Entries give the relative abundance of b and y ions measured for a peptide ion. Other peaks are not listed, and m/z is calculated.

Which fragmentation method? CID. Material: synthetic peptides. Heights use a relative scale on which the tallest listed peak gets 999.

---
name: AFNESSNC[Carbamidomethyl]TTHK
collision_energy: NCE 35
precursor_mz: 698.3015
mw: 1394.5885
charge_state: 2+
moz: [219.113, 284.172, 333.156, 385.219, 462.198, 467.706, 486.267, 532.227, 549.230, 589.249, 636.262, 646.298, 662.783, 750.305, 760.341, 847.373, 910.336, 934.405, 1063.447, 1177.490, 1249.490, 1324.559]
rel_int: [94, 137, 109, 163, 52, 53, 249, 231, 81, 985, 145, 226, 455, 41, 228, 439, 83, 999, 202, 157, 63, 16]
assignment: ["b2", "y2", "b3", "y3", "b4", "y8^2", "y4", "y9^2", "b5", "y10^2", "b6", "y5", "y11^2", "b7", "y6", "y7", "b8", "y8", "y9", "y10", "b11", "y11"]

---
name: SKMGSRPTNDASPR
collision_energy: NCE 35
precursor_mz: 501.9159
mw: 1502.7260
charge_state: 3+
moz: [175.119, 180.106, 216.134, 246.118, 272.172, 273.138, 324.168, 330.159, 347.175, 359.204, 372.695, 404.196, 423.219, 429.209, 430.241, 480.240, 491.228, 507.260, 537.753, 545.268, 550.776, 573.272, 579.286, 616.788, 644.807, 647.329, 659.311, 665.314, 708.854, 744.382, 760.358, 845.430, 857.411, 959.473, 1232.569]
rel_int: [1, 1, 128, 1, 3, 1, 4, 8, 64, 6, 1, 6, 2, 15, 102, 12, 4, 1, 49, 6, 27, 3, 347, 5, 999, 10, 5, 3, 2, 1, 1, 1, 11, 1, 1]
assignment: ["y1", "y3^2", "b2", "b5^2", "y2", "y5^2", "b6^2", "y6^2", "b3", "y3", "b7^2", "b4", "b8^2", "y8^2", "y4", "b9^2", "b5", "y9^2", "b10^2", "y5", "y10^2", "b11^2", "y11^2", "b12^2", "y12^2", "b6", "y6", "b13^2", "y13^2", "b7", "y7", "b8", "y8", "b9", "b12"]

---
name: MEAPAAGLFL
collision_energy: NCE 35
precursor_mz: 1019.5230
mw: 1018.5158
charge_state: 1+
moz: [332.127, 392.254, 429.180, 449.276, 500.217, 520.313, 571.254, 591.350, 628.276, 688.403, 741.360, 759.440, 888.428, 888.483]
rel_int: [21, 3, 10, 3, 45, 44, 127, 6, 126, 738, 833, 341, 999, 999]
assignment: ["b3", "y3", "b4", "y4", "b5", "y5", "b6", "y6", "b7", "y7", "b8", "y8", "b9", "y9"]

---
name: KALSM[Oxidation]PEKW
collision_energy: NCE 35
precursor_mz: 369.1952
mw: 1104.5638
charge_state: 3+
moz: [157.115, 167.100, 200.139, 200.631, 205.097, 231.621, 274.149, 280.147, 313.223, 333.192, 353.665, 387.197, 397.181, 400.255, 451.244, 453.723, 462.235, 489.242, 547.291, 559.287, 644.344, 706.323, 773.386, 793.355]
rel_int: [1, 1, 18, 18, 12, 2, 175, 618, 89, 35, 35, 17, 23, 78, 9, 9, 19, 44, 170, 999, 1, 1, 6, 1]
assignment: ["b3^2", "y2^2", "b2", "b4^2", "y1", "y3^2", "b5^2", "y4^2", "b3", "y2", "y5^2", "b7^2", "y6^2", "b4", "b8^2", "y7^2", "y3", "y8^2", "b5", "y4", "b6", "y5", "b7", "y6"]

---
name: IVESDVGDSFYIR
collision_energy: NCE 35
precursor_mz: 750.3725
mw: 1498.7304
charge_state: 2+
moz: [213.160, 288.203, 342.202, 429.211, 429.234, 451.266, 478.745, 536.259, 544.261, 579.775, 598.335, 643.330, 644.296, 685.367, 693.830, 700.351, 800.394, 815.378, 857.415, 902.410, 956.484, 1049.479, 1071.510, 1158.543, 1212.542, 1287.585, 1325.626, 1386.654]
rel_int: [14, 49, 50, 20, 20, 150, 5, 3, 178, 30, 124, 328, 288, 157, 49, 79, 169, 88, 999, 50, 310, 60, 131, 240, 68, 352, 70, 3]
assignment: ["b2", "y2", "b3", "y7^2", "b4", "y3", "y8^2", "y9^2", "b5", "y10^2", "y4", "b6", "y11^2", "y5", "y12^2", "b7", "y6", "b8", "y7", "b9", "y8", "b10", "y9", "y10", "b11", "y11", "b12", "y12"]

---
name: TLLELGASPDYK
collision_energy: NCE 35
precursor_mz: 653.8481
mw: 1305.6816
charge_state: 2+
moz: [215.139, 310.176, 328.223, 369.177, 425.203, 425.719, 457.266, 490.240, 522.256, 546.782, 570.350, 603.324, 609.288, 627.371, 680.325, 698.408, 737.346, 785.440, 850.430, 882.493, 979.473, 997.520, 1092.557, 1160.583, 1205.641]
rel_int: [79, 107, 84, 1, 8, 11, 180, 4, 492, 246, 417, 2, 537, 141, 335, 289, 999, 316, 389, 5, 272, 94, 282, 48, 1]
assignment: ["b2", "y2", "b3", "y7^2", "y3", "y8^2", "b4", "y9^2", "y4", "y10^2", "b5", "y11^2", "y5", "b6", "y6", "b7", "y7", "b8", "y8", "b9", "y9", "b10", "y10", "b11", "y11"]

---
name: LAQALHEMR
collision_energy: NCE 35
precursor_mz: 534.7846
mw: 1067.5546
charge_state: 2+
moz: [175.119, 185.128, 286.634, 306.159, 313.187, 317.687, 343.176, 378.695, 382.208, 384.224, 435.202, 442.724, 447.729, 478.243, 497.308, 572.261, 634.367, 685.345, 756.382, 763.410, 884.441, 894.450, 955.478]
rel_int: [53, 86, 39, 505, 184, 4, 13, 48, 15, 206, 400, 460, 11, 687, 146, 999, 204, 631, 755, 397, 269, 86, 35]
assignment: ["y1", "b2", "y4^2", "y2", "b3", "b6^2", "y5^2", "y6^2", "b7^2", "b4", "y3", "y7^2", "b8^2", "y8^2", "b5", "y4", "b6", "y5", "y6", "b7", "y7", "b8", "y8"]

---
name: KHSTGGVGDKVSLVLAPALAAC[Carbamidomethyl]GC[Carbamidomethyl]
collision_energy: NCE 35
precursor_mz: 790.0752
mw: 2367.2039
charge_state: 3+
moz: [236.070, 256.135, 266.161, 334.180, 353.193, 396.101, 420.204, 454.241, 467.138, 484.251, 511.262, 533.786, 538.175, 568.284, 577.302, 633.844, 651.259, 667.352, 683.378, 722.296, 724.374, 739.920, 765.413, 775.438, 819.349, 822.926, 823.965, 839.401, 851.437, 859.483, 890.386, 916.025, 929.482, 951.544, 967.496, 987.063, 1003.470, 1008.516, 1052.032, 1067.078, 1095.589, 1102.538, 1120.562, 1153.596, 1215.622, 1266.680, 1302.654, 1365.749, 1401.723, 1478.833, 1549.870]
rel_int: [30, 1, 7, 1, 6, 112, 3, 3, 78, 12, 2, 18, 88, 9, 22, 93, 51, 25, 278, 19, 13, 609, 7, 999, 458, 6, 31, 23, 10, 128, 222, 439, 7, 394, 8, 558, 92, 5, 14, 465, 302, 34, 7, 1, 5, 3, 6, 1, 16, 2, 2]
assignment: ["y2", "b5^2", "b2", "b7^2", "b3", "y3", "b9^2", "b4", "y4", "b10^2", "b5", "b11^2", "y5", "b6", "b12^2", "b13^2", "y6", "b7", "b14^2", "y7", "b8", "b15^2", "y15^2", "b16^2", "y8", "y16^2", "b17^2", "b9", "y17^2", "b18^2", "y9", "b19^2", "y19^2", "b20^2", "b10", "b21^2", "y10", "y21^2", "y22^2", "b22^2", "b23^2", "y11", "y23^2", "b12", "y12", "b13", "y13", "b14", "y14", "b15", "b16"]

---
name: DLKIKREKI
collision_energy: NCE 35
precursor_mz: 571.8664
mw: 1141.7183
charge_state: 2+
moz: [260.197, 337.221, 357.213, 389.239, 393.763, 442.272, 457.811, 470.297, 506.319, 514.353, 545.341, 598.392, 673.436, 754.493, 786.520, 883.536, 914.615]
rel_int: [25, 11, 44, 28, 21, 43, 437, 131, 999, 941, 126, 10, 194, 23, 340, 57, 21]
assignment: ["y2", "y5^2", "b3", "y3", "y6^2", "b7^2", "y7^2", "b4", "b8^2", "y8^2", "y4", "b5", "y5", "b6", "y6", "b7", "y7"]

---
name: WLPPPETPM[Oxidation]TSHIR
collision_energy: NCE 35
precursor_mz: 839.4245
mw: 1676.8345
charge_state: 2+
moz: [288.203, 300.171, 397.223, 425.262, 429.219, 479.742, 494.276, 512.294, 544.264, 591.329, 592.790, 613.342, 641.316, 695.827, 720.372, 746.385, 752.369, 760.377, 821.419, 857.430, 918.472, 958.477, 1065.507, 1087.520, 1166.555, 1184.573, 1253.587, 1281.626, 1378.678, 1390.646, 1503.730]
rel_int: [9, 95, 68, 16, 9, 12, 31, 28, 31, 113, 341, 37, 305, 20, 184, 238, 43, 75, 999, 154, 20, 106, 23, 28, 7, 136, 19, 418, 370, 23, 52]
assignment: ["y2", "b2", "b3", "y3", "y7^2", "y8^2", "b4", "y4", "y9^2", "b5", "y10^2", "y5", "y11^2", "b12^2", "b6", "y13^2", "b13^2", "y6", "b7", "y7", "b8", "y8", "b9", "y9", "b10", "y10", "b11", "y11", "y12", "b12", "b13"]

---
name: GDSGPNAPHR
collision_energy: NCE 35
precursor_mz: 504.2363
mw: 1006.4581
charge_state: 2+
moz: [173.056, 175.119, 260.088, 312.178, 317.109, 346.185, 374.696, 409.231, 414.162, 417.180, 418.212, 480.268, 528.205, 594.311, 599.242, 691.363, 696.295, 748.385, 833.354, 835.417, 950.444]
rel_int: [77, 236, 41, 257, 185, 320, 462, 739, 140, 73, 782, 999, 208, 390, 264, 194, 26, 262, 201, 70, 25]
assignment: ["b2", "y1", "b3", "y2", "b4", "y6^2", "y7^2", "y3", "b5", "b9^2", "y8^2", "y4", "b6", "y5", "b7", "y6", "b8", "y7", "b9", "y8", "y9"]